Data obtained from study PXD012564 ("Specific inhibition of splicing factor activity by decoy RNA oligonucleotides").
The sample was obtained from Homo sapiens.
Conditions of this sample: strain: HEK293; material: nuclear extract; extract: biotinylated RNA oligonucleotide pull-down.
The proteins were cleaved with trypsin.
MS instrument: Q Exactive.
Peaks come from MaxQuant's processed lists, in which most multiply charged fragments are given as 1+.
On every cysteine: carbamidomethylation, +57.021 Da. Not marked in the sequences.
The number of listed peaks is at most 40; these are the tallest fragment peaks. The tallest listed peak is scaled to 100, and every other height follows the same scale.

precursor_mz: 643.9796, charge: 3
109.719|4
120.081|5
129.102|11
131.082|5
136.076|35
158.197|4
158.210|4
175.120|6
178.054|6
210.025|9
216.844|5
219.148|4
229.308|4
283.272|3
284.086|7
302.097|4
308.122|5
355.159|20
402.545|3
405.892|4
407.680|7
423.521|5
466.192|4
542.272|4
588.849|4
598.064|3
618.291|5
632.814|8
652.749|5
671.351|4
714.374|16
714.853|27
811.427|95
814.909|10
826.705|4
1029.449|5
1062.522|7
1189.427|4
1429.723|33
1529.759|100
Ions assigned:
1529.759	y14
811.427	y7
714.853	y13++
714.374	y6
814.909	y15++
284.086	b3-H2O
175.120	y1
302.097	b3
671.351	y12++
Putative IDs: {"EGDVTSGMVKDPPDVLDR": 0.90}
Elemental formula: C80H132N22O31S; Precursor error: +1.0 ppm; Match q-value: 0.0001; Protein: Zinc finger RNA-binding protein (ZFR, Q96KR1); Location: 879-896; Stretches of unproven order: E1-D3, G7-D11, P13-D17